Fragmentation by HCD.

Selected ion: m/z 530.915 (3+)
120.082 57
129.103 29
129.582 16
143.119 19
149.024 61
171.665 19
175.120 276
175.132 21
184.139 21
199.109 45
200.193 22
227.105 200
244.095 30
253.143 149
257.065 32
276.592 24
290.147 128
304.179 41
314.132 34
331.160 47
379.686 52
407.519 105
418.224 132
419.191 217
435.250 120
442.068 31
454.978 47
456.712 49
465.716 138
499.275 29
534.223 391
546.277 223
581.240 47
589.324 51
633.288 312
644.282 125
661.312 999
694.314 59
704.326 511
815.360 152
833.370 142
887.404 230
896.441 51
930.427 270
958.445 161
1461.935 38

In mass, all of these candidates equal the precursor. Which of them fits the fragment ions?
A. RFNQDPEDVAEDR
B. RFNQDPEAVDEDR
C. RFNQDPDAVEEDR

Chosen: B (RFNQDPEAVDEDR). How many b and y ions match? 15 for A, 18 for B and 13 for C.

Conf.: 0.99
Interpreted peaks:
120.082,F immonium
175.120,y1
199.109,int. PE-CO
227.105,int. PE
244.095,int. QD
290.147,y2
304.179,b2
331.160,b5^2+
379.686,b6^2+
418.224,b3
419.191,y3
456.712,y8-H2O^2+
465.716,y8^2+
534.223,y4
546.277,b4
633.288,y5
644.282,y11^2+
661.312,b5
704.326,y6
815.360,y7-H2O
833.370,y7
887.404,b7
930.427,y8
958.445,b8